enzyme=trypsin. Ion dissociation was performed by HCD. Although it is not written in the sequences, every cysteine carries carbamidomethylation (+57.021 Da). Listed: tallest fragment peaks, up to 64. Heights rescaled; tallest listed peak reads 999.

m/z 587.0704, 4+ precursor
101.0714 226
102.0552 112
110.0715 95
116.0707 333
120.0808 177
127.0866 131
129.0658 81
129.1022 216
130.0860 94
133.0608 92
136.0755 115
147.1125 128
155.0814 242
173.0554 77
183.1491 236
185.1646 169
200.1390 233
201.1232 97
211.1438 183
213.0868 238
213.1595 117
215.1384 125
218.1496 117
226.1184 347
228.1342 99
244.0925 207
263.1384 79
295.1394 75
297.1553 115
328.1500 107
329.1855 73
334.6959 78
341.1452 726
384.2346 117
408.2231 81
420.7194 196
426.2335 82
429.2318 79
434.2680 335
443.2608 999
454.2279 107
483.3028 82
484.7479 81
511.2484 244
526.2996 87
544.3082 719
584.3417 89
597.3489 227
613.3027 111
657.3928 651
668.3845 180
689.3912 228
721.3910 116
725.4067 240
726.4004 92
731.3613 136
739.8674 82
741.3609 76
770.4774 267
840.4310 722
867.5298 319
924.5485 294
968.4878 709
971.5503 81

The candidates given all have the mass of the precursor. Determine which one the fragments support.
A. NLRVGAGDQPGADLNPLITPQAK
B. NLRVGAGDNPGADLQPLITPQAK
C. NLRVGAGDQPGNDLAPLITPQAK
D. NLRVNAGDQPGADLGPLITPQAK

NLRVNAGDQPGADLGPLITPQAK, listed as D. Matches among the b and y ions: 14 for A, 14 for B, 14 for C and 22 for D.

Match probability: 99%
Assigned peaks: y1 +K = 147.1125, y2 +A = 218.1496, y4 +PQ = 443.2608, y5 +T = 544.3082, y6 +I = 657.3928, y7 +L = 770.4774, y8 +P = 867.5298, y8^2+ = 434.2680, y9 +G = 924.5485, y14^2+ = 689.3912, b2 +NL = 228.1342, b3 +R = 384.2346, b4 +V = 483.3028, b5 +N = 597.3489, b6 +A = 668.3845, b6^2+ = 334.6959, b7 +G = 725.4067, b8 +D = 840.4310, b8^2+ = 420.7194, b9 +Q = 968.4878, b9^2+ = 484.7479, b15^2+ = 739.8674, y1-H2O = 129.1022, y1-NH3 = 130.0860, y2-NH3 = 201.1232, y3-NH3 = 329.1855, y4-NH3 = 426.2335, y5-H2O = 526.2996, b15-NH3^2+ = 731.3613, a2 = 200.1390, internal-PG-CO = 127.0866, internal-AG = 129.0658, internal-PG = 155.0814, internal-GD = 173.0554, internal-PL-CO = 183.1491, internal-PL = 211.1438, internal-IT = 215.1384, internal-QP = 226.1184, internal-DQ = 244.0925, internal-PQA = 297.1553, internal-DQP = 341.1452, internal-PGADL = 454.2279, internal-PGADLG = 511.2484, immonium Q = 101.0714